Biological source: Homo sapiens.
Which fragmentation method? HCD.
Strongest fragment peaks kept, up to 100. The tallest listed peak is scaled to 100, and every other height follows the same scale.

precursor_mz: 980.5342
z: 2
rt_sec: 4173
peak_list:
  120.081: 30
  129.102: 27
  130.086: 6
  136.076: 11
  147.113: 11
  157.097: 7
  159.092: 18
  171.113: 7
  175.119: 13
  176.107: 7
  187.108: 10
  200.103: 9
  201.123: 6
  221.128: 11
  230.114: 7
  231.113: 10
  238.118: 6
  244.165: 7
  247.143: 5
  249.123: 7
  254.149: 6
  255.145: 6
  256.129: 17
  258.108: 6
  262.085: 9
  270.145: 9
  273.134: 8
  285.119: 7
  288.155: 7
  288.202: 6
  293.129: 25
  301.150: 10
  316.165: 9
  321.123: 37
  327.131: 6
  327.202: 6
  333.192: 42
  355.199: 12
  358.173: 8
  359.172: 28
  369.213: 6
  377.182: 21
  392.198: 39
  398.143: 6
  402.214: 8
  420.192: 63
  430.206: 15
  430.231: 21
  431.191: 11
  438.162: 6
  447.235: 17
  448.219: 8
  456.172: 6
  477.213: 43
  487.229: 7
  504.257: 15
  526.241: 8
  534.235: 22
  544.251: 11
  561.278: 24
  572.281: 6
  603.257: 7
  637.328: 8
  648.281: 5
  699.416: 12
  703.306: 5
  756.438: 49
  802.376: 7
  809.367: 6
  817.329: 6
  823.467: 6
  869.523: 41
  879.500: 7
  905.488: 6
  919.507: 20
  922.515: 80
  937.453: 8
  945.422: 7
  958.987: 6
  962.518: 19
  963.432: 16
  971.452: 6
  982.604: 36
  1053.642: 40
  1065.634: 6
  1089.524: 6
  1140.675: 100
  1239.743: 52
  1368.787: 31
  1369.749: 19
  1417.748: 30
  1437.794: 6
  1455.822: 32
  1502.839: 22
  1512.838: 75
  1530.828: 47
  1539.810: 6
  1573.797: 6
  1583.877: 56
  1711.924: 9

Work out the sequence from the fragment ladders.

From precursor m/z 980.5342 and charge 2+, the neutral mass comes to 1959.054 Da.

Stepping through the y ions from the C-terminus, beginning from water plus a proton (19.018):
y? 430.231: +411.213 = residues not identified by this step
y? 699.416: +269.185 = a gap, perhaps L/I + R
y? 756.438: +57.022 = G
y? 869.523: +113.085 = L/I
y? 982.604: +113.081 = L/I
y? 1053.642: +71.038 = A
y? 1140.675: +87.033 = S
y? 1239.743: +99.068 = V
y? 1368.787: +129.044 = E
y? 1455.822: +87.035 = S
y? 1512.838: +57.016 = G
y? 1583.877: +71.039 = A
y? 1711.924: +128.047 = Q
MH+ exceeds the last y ion by 248.14, corresponding to residues not identified by this step

b series (read from the N-terminus; start 1.007, a proton):
b2 249.123: +248.116 = a gap, perhaps F + T
b3 377.182: +128.059 = Q
b4 448.219: +71.037 = A
b? 1417.748: +969.529 = residues not identified by this step
b? 1530.828: +113.080 = L/I
Final b -> MH+ less water: 411.22 = residues not identified by this step

b 1417.748 plus y 699.416 differs from the neutral mass plus two protons by 156.10 = R

What the steps support is [248.116]QAGSEVSALLGRL[411.213]; they leave the rest open. L = Leu or Ile.

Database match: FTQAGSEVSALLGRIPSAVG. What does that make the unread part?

- FT: calculated 248.116, observed 248.116
- PSAVG: calculated 411.212, observed 411.213
Its calculated mass is 1959.043 Da, and the precursor gives 1959.054.

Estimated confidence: 99%
Explained peaks: 430.231 (y5) | 699.416 (y7) | 756.438 (y8) | 869.523 (y9) | 982.604 (y10) | 1053.642 (y11) | 1140.675 (y12) | 1239.743 (y13) | 1368.787 (y14) | 1455.822 (y15) | 1512.838 (y16) | 1583.877 (y17) | 1711.924 (y18) | 249.123 (b2) | 377.182 (b3) | 448.219 (b4) | 1417.748 (b14) | 1530.828 (b15) | 157.097 (y2-H2O) | 231.113 (b2-H2O) | 359.172 (b3-H2O) | 430.206 (b4-H2O) | 431.191 (b4-NH3) | 487.229 (b5-H2O) | 703.306 (b7-H2O) | 802.376 (b8-H2O) | 221.128 (a2) | 1502.839 (a15) | 171.113 (int. LG) | 187.108 (int. VS) | 200.103 (int. QA) | 230.114 (int. TQ) | 238.118 (int. PSA-H2O) | 256.129 (int. PSA) | 301.150 (int. TQA) | 355.199 (int. PSAV) | 358.173 (int. TQAG) | 369.213 (int. IPSA) | 120.081 (Imm-F)